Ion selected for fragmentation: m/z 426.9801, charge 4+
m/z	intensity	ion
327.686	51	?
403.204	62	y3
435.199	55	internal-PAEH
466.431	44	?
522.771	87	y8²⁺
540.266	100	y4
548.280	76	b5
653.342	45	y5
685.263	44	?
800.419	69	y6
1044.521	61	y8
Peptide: LPAEHIPFFLHNNR, 90%
Calculated mass: 1703.8896 Da
Precursor mass error: +1.0 ppm
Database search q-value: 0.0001
Protein: EGF domain-specific O-linked N-acetylglucosamine transferase (Eogt, Q8BYW9)
Protein positions: 42-55
Species: Mus musculus
Residues whose order the peaks leave open: L1-H5, P7-F8, N12-R14

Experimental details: Sample from Mus musculus. Digestion was done with trypsin. Measured on Orbitrap Exploris 480 (HCD).